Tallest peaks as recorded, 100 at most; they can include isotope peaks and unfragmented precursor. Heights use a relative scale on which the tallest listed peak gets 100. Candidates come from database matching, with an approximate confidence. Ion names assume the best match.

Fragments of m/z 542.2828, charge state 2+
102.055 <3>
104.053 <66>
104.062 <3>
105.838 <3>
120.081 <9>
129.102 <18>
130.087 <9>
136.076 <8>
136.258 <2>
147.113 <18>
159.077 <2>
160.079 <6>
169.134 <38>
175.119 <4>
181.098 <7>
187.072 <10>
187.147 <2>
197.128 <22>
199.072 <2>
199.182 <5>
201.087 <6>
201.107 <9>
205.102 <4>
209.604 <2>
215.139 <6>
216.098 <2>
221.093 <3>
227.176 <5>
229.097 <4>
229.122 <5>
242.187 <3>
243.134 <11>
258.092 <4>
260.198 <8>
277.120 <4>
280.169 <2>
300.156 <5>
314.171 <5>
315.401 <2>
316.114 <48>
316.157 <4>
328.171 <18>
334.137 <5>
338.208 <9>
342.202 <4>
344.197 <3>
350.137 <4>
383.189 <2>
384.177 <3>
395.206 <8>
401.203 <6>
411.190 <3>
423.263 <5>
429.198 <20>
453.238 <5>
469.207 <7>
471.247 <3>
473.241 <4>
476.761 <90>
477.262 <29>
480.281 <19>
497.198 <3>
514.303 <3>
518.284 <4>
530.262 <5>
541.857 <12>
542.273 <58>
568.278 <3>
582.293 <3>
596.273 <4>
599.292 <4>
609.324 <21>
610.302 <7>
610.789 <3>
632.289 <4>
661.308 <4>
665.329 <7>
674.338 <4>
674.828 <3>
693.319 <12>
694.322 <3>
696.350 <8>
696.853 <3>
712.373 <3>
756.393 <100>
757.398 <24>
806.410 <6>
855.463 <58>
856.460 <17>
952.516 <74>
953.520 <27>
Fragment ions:
  147.11 y1
  260.20 y2
  423.26 y3
  480.28 y4
  609.32 y5
  756.39 y6
  855.46 y7
  952.52 y8
  476.76 y8++
  229.10 b2
  328.17 b3
  661.31 b6
  129.10 y1-H2O
  130.09 y1-NH3
  242.19 y2-H2O
  201.11 a2
  159.08 internal EG-CO
  169.13 internal PV-CO
  187.07 internal EG
  197.13 internal PV
  221.09 internal GY
  277.12 internal FE
  344.20 internal PVF
  350.14 internal EGY
  473.24 internal PVFE
  530.26 internal PVFEG
  102.06 imm E
  104.05 imm M
  120.08 imm F
  136.08 imm Y
  477.26 y8++ 13C
  757.40 y6 13C
  856.46 y7 13C
  953.52 y8 13C
Suggested sequence: MPVFEGYLK, 99%
Molecular formula: C52H78N10O13S
Calculated monoisotopic mass: 1082.5471 Da
Precursor error: +3.7 ppm
Matched intensity: 66%
Backbone bonds with an ion: 8 of 8
Source protein: Redoxin domain protein (Celly_2670, F0RAC4)
Position in protein: 83-91

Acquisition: Organisms in this study: Cellulophaga lytica and Pseudosulfitobacter pseudonitzschiae. Experimental condition: material: cells from agar colonies; medium: RMAR agar (1.2% agar). The digestion used trypsin. Fragmentation was carried out by HCD, with Orbitrap Exploris 480 as the instrument.